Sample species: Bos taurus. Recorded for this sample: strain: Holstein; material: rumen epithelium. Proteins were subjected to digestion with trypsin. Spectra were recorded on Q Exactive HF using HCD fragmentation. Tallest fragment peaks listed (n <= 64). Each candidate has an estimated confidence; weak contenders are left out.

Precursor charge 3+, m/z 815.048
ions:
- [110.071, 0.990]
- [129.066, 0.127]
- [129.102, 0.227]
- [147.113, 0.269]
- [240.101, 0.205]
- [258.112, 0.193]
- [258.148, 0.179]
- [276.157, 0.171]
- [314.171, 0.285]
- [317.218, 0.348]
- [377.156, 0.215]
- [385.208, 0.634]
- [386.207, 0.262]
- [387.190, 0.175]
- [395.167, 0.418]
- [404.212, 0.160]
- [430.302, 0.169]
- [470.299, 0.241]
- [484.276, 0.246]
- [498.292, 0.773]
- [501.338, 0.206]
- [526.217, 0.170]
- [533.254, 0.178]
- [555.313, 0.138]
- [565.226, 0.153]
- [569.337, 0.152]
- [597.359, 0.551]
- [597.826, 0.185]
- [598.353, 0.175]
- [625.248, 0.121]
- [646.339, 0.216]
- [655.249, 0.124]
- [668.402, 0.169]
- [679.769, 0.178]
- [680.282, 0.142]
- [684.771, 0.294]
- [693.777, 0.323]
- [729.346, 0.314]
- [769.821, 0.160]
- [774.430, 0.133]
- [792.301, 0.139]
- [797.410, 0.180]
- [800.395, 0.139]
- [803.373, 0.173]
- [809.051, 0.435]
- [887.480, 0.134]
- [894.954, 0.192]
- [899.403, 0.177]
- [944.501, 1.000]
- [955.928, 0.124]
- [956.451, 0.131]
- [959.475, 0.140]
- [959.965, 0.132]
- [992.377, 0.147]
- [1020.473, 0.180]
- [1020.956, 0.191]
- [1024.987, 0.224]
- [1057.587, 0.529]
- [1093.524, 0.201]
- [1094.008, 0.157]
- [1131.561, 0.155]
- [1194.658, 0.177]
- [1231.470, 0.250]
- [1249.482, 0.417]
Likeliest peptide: EQHMEHQEAEHLGLQLEQEK - 99%
Calculated mass: 2442.1234 Da
Bonds covered: 14 of 19
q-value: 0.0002
Organism: Bos taurus
Precursor neutral mass: 2442.122 Da
Fragment assignments: {"y8": 944.501, "H immonium": 110.071, "y9": 1057.587, "precursor-H2O³⁺": 809.051, "b3": 395.167, "b10": 1249.482, "b11²⁺": 693.777, "y18³⁺": 729.346, "b11-H2O²⁺": 684.771, "y1": 147.113, "y3-H2O": 386.207, "b10-H2O": 1231.470, "internal LQLE": 484.276, "y1-H2O": 129.102, "y17²⁺": 1024.987, "y5": 646.339, "b3-H2O": 377.156, "b2-H2O": 240.101, "y18²⁺": 1093.524, "b2": 258.112, "y15²⁺": 894.954, "y10²⁺": 597.826, "b17²⁺": 1020.473, "y2-H2O": 258.148, "y4": 533.254, "b15²⁺": 899.403, "y10": 1194.658, "y3-NH3": 387.190, "y2": 276.157, "y3": 404.212, "b13-H2O²⁺": 769.821, "y16²⁺": 959.475, "b6": 792.301, "y7": 887.480, "b5": 655.249, "b16²⁺": 955.928, "b10²⁺": 625.248}